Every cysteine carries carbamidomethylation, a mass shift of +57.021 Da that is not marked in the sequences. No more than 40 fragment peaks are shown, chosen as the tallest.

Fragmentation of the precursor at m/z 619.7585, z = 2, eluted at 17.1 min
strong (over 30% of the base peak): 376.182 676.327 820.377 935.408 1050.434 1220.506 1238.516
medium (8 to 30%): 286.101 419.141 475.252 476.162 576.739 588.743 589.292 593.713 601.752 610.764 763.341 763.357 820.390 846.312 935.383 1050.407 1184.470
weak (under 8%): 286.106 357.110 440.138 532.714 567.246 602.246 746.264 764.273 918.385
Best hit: STDDGSSNVDNK (confidence 99%)
Molecular formula: C46H75N15O25; Calculated mass: 1237.5059 Da; Precursor error: -2.7 ppm; Bond coverage: 8 of 11; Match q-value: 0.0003; Order not fixed by the main ion series: S1-T2, D10-K12
Identified fragments:
- y10+, 1050.434
- parent+, 1238.516
- y6+, 676.327
- y8+, 820.377
- y9+, 935.408
- y3+, 376.182
- y5+, 589.292
- parent-H2O++, 610.764
- y7+, 763.357
- b3-H2O+, 286.101
- y4+, 475.252
- b4+, 419.141
- b5+, 476.162
- b9-NH3+, 846.312
- y9-NH3+, 918.385
- y11-H2O++, 567.246
- b8+, 764.273
- b8-H2O+, 746.264

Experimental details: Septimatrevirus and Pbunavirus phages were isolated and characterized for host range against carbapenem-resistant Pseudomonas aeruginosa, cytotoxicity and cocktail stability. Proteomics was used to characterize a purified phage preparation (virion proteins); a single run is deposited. Proteolysis was carried out with trypsin. Spectra were acquired on timsTOF HT.